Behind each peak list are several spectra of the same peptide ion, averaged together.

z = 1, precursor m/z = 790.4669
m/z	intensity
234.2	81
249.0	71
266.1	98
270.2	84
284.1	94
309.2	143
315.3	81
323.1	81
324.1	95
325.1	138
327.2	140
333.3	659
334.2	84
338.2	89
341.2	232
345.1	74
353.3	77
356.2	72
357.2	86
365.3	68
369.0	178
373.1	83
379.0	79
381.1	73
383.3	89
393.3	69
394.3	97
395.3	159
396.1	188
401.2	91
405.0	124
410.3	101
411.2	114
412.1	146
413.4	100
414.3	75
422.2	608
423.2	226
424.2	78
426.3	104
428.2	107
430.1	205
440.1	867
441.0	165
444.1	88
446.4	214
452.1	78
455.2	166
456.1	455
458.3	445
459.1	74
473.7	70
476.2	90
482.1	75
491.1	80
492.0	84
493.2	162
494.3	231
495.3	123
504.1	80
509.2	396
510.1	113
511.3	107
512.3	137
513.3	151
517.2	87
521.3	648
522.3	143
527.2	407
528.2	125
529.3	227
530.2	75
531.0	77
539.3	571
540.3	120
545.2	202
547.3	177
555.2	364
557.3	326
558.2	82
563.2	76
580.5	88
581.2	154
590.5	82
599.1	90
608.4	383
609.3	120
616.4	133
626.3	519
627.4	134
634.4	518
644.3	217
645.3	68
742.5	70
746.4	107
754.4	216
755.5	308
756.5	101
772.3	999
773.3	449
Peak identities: 440.1 is b5-H2O, 333.3 is y3, 539.3 is b6-H2O, 626.3 is b7-H2O, 634.4 is y6, 458.3 is b5, 557.3 is b6, 644.3 is b7, 446.4 is y4, 547.3 is y5, 441.0 is b5-H2O isotope, 327.2 is b4-H2O, 627.4 is b7-H2O isotope, 616.4 is a7 or y6-H2O, 540.3 is b6-H2O isotope, 558.2 is b6 isotope, 234.2 is y2, 459.1 is b5 isotope, 645.3 is b7 isotope
Suggested sequence: GVSTIVSK, probability 0.99
Modifications: none
Elemental formula: C34H63N9O12
Species: Escherichia coli
Residues whose order the peaks leave open: G1-V2

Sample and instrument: The sample was taken from Escherichia coli. These are CID spectra. Fragment masses are of low resolution, good to about 0.5 m/z.